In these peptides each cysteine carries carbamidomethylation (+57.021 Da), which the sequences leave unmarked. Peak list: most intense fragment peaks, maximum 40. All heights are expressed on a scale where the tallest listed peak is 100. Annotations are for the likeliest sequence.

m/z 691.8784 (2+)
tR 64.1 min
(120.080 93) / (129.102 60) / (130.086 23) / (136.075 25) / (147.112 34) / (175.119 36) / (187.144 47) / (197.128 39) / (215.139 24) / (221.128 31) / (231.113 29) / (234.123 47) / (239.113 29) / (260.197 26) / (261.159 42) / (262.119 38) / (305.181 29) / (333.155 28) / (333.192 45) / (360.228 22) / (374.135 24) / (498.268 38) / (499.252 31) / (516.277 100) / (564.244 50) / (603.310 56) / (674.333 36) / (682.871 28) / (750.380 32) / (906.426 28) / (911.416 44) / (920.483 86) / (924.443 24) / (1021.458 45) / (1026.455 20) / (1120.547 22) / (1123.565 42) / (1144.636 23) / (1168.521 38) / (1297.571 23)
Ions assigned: y1-H2O at 129.10; y1-NH3 at 130.09; y1 at 147.11; b2 at 239.11; y2 at 260.20; precursor-H2O^2 at 682.87; b8 at 911.42; b10 at 1123.57; y10 at 1144.64
Peptide call: HTEVETVDLVLK
Estimated probability: 90%
Next best: nothing close
Modifications: none; Monoisotopic mass: 1381.7453 Da; Mass error: -2.2 ppm; Explained intensity: 20%; Bonds covered: 4 of 11; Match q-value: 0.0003; Species: Homo sapiens; Neutral mass: 1381.742 Da; Residues the ladder does not order: H1-T2, E3-D8, L9-V10

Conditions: Sample source (organism): Homo sapiens. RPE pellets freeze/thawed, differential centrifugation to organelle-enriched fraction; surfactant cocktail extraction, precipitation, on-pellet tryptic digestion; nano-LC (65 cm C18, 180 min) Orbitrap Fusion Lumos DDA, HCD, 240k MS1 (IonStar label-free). Experimental condition: material: retinal pigment epithelium, organelle-enriched fraction; clinical group: no AMD (Minnesota Grading System stage 1). The protease here was trypsin. The instrument used was Orbitrap Fusion Lumos.